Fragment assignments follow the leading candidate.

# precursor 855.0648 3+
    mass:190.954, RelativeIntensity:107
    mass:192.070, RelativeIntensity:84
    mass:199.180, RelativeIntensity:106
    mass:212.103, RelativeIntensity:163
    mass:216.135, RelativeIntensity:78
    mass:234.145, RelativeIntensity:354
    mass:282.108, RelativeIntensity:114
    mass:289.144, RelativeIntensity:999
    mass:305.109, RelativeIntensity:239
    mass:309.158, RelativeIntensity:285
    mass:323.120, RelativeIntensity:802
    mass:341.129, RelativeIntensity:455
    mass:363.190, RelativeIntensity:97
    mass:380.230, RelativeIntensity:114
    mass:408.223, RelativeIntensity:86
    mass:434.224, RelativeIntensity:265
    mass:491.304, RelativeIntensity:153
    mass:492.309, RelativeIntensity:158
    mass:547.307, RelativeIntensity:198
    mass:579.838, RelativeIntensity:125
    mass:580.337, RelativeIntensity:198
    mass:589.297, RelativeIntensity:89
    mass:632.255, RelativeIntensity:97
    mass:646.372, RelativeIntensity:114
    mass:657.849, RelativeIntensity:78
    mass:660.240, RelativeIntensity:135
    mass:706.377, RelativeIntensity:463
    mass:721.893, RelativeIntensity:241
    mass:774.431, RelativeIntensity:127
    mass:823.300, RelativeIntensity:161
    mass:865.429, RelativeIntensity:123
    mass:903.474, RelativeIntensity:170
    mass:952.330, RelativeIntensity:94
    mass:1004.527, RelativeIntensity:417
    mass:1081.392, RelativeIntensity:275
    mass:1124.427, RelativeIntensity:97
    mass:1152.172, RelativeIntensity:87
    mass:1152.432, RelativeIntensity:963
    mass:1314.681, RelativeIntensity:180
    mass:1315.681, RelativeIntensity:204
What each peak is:
mz,ion
234.15,y2
363.19,y3
434.22,y4
547.31,y5
646.37,y6
774.43,y7
903.47,y8
1004.53,y9
1314.68,y12
657.85,y12²⁺
706.38,y13²⁺
660.24,b5
823.30,b6
1081.39,b8
1152.43,b9
216.14,y2-H2O
1124.43,a9
212.10,int. PN
309.16,int. PPN
408.22,int. PPNV
1315.68,y12 isotope
Assignment: MEFDHYEEAPPNVTEQVIAESK
Confidence: 0.99
PTMs: none
Chemical formula: C112H167N27O40S
Error: +5.5 ppm
Backbone bonds with an ion: 13 of 21
Protein's organism: Desulfovibrio ferrophilus
Precursor neutral mass: 2562.173 Da
Cleavage: one end was not made by the enzyme
Residues whose order the peaks leave open: M1-H5, P11-V13, S21-K22

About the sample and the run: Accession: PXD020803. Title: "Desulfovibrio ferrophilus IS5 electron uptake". This sample is of Desulfovibrio ferrophilus origin. The sample: strain: IS5; material: whole cells. Proteins were cut into peptides with trypsin. Instrument: Q Exactive HF.